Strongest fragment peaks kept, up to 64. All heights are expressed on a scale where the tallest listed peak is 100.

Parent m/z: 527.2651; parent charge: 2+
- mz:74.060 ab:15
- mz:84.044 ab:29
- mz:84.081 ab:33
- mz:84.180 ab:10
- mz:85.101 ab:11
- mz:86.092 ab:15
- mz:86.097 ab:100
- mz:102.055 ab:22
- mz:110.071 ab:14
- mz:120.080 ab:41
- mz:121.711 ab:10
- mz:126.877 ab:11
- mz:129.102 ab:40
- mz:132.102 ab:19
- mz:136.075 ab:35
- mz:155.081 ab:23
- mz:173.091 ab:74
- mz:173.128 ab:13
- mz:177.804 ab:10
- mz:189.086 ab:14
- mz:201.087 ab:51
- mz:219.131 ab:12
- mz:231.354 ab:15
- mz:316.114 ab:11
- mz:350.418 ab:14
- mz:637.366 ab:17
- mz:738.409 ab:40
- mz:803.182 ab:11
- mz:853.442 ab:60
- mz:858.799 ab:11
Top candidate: AEDTYRVSL
Confidence: 99%
Could also be: nothing close
Modified residues: none; Molecular formula: C45H72N12O17; Calculated mass: 1052.5138 Da; Precursor error: +1.7 ppm; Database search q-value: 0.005; From protein: Protein TANC1 (TANC1, Q9C0D5); Taxon: Homo sapiens; Observed mass: 1052.516 Da; Order not fixed by the main ion series: A1-E2, Y5-V7
Interpreted peaks: Imm-T at 74.060, Imm-E-H2O at 84.044, Imm-L/I at 86.097, Imm-E at 102.055, y1 at 132.102, Imm-Y at 136.075, a2 at 173.091, b2 at 201.087, y2 at 219.131, b3 at 316.114, y5 at 637.366, y6 at 738.409, y7 at 853.442

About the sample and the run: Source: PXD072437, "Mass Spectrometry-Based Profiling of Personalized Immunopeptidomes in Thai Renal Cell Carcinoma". The sample material stems from Homo sapiens. Immunopeptidomes of renal cell carcinoma tumours from 13 patients were profiled to find tumour-specific HLA class I ligands and neoantigens. Patient exome sequencing gave personalised protein databases. Peptides were identified by database search and de novo sequencing, and each tumour's peptides were fractionated and run as a fraction series. Conditions of this sample: material: kidney tumour tissue; clinical group: renal cell carcinoma; extract: HLA class I immunopeptides (W6/32 immunoprecipitation); fraction: 2. Sample preparation did not include digestion with a protease. Recorded on Q Exactive HF.